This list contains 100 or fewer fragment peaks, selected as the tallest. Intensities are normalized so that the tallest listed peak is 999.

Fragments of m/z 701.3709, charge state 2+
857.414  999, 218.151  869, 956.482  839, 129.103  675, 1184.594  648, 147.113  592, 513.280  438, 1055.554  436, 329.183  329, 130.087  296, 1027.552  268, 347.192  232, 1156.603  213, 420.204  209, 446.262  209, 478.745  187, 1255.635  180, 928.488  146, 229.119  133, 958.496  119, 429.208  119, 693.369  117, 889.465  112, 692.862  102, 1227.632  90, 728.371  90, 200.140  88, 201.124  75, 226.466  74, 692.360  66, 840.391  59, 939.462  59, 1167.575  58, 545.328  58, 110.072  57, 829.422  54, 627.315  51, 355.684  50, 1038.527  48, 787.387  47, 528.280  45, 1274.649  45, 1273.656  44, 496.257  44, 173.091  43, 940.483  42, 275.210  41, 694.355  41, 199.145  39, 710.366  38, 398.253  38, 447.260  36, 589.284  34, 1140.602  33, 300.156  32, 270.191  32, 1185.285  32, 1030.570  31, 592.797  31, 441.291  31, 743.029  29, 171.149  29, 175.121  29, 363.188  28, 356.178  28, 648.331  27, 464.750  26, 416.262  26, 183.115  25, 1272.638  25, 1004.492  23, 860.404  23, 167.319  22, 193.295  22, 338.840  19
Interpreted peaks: 147.113 -> y1 | 218.151 -> y2 | 347.192 -> y3 | 446.262 -> y4 | 545.328 -> y5 | 889.465 -> y9 | 1004.492 -> y10 | 270.191 -> b2 | 398.253 -> b3 | 513.280 -> b4 | 627.315 -> b6 | 728.371 -> b7 | 857.414 -> b8 | 429.208 -> b8++ | 956.482 -> b9 | 478.745 -> b9++ | 1055.554 -> b10 | 528.280 -> b10++ | 1184.594 -> b11 | 592.797 -> b11++ | 1255.635 -> b12 | 129.103 -> y1-H2O | 130.087 -> y1-NH3 | 200.140 -> y2-H2O | 201.124 -> y2-NH3 | 329.183 -> y3-H2O | 1227.632 -> y12-H2O | 496.257 -> b4-NH3 | 710.366 -> b7-H2O | 355.684 -> b7-H2O++ | 356.178 -> b7-NH3++ | 840.391 -> b8-NH3 | 420.204 -> b8-H2O++ | 939.462 -> b9-NH3 | 1038.527 -> b10-NH3 | 1167.575 -> b11-NH3 | 829.422 -> a8 | 928.488 -> a9 | 1027.552 -> a10 | 1156.603 -> a11 | 692.360 -> prec-H2O++ | 692.862 -> prec-NH3++ | 171.149 -> VV-CO internal | 199.145 -> VV internal | 229.119 -> EV internal | 300.156 -> VEA internal | 693.369 -> prec-NH3++ isotope
Peptide call: RIQDGGTEVVEAK [confident]
Chemical formula: C58H100N18O22; Monoisotopic mass: 1400.7260 Da; Share of listed intensity explained: 90%; Order not shown by the fragments: R1-I2

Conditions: Digestion: trypsin. The spectra were recorded with HCD fragmentation.